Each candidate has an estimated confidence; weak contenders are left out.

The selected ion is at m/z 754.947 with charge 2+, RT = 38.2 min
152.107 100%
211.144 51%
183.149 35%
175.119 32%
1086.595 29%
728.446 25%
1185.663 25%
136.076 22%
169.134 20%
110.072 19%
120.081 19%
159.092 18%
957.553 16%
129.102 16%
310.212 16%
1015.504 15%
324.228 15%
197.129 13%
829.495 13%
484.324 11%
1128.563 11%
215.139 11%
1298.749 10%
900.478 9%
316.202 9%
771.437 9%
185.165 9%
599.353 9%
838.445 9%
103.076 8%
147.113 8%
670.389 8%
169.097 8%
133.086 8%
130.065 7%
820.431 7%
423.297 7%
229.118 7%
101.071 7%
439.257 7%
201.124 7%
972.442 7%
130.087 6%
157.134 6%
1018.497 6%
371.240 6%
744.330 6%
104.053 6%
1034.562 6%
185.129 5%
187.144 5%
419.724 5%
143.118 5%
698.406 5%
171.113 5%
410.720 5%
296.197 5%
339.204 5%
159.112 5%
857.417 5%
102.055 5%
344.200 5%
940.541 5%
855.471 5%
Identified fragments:
| m/z | ion |
|---|---|
| 101.071 | Q immonium |
| 102.055 | E immonium |
| 120.081 | F immonium |
| 175.119 | y1 |
| 183.149 | a2 |
| 211.144 | b2 |
| 310.212 | int(PIV) |
| 324.228 | b3 |
| 371.240 | y2 |
| 423.297 | b4 |
| 439.257 | int(PIVE) |
| 698.406 | y11++ |
| 728.446 | y5 |
| 829.495 | y6 |
| 957.553 | y7 |
| 1086.595 | y8 |
| 1185.663 | y9 |
| 1298.749 | y10 |
Sequence: LPIVEQTPLFK[Crotonyl]R
Estimated probability: 99%
Alternatives: -
Modifications: crotonylation on K11 | Monoisotopic mass: 1507.8763 Da | Explained intensity: 40% | Bond coverage: 9 of 11 | Species: Escherichia coli | Residues whose order the peaks leave open: P8-F10

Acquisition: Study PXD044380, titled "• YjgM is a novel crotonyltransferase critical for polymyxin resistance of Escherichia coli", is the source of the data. Source organism: Escherichia coli. Sample conditions: material: whole-cell protein; genotype: wild type; extract: crotonyl-lysine peptide enrichment. The digest was prepared with trypsin. For these measurements the instrument was Q Exactive and fragmentation was done by HCD.